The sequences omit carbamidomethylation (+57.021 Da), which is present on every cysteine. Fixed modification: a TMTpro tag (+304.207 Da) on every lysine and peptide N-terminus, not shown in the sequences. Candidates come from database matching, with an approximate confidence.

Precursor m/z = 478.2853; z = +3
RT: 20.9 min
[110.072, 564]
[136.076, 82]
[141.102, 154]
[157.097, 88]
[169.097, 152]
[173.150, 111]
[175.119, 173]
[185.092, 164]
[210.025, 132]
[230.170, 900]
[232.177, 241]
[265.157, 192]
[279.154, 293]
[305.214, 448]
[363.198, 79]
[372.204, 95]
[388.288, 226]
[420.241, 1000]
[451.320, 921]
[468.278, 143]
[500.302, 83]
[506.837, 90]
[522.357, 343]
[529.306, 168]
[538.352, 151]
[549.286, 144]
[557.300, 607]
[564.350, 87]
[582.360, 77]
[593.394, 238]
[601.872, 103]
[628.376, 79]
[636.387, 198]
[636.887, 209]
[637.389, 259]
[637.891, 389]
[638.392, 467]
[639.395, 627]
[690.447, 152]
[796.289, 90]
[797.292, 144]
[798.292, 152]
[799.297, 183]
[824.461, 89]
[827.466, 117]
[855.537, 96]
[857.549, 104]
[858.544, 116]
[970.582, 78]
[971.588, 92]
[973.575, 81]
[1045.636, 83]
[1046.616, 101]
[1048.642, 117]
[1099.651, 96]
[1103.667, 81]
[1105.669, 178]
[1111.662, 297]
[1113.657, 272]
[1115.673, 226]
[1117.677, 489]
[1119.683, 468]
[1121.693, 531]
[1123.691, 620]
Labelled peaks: 451.32 y1 +K | 522.36 y2 +A | 593.39 y3 +A | 690.45 y4 +P | 420.24 b1 +D | 557.30 b2 +H | 279.15 b2^2 | 372.20 b4^2 +VS | 858.54 y6-H2O | 363.20 b4-H2O^2 | 529.31 a2 | 628.38 a3 | 110.07 imm H | 305.21 tag ion
Putative IDs:
1. DHVSPAAK: almost certain, 99%
Modifications: only the fixed ones
Molecular formula: C51[13C]14H107N13[15N]4O18
Precursor mass error: +0.7 ppm
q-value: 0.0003
Measured neutral mass: 1431.834 Da
Order not shown by the fragments: V3-S4

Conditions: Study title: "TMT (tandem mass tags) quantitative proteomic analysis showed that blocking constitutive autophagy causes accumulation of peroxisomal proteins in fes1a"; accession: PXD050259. The sample under study is from Arabidopsis thaliana. Sample conditions: material: seedlings; medium: MS solid medium. Peptides were produced with trypsin as the protease. Fragmentation by HCD; spectra measured on Q Exactive HF.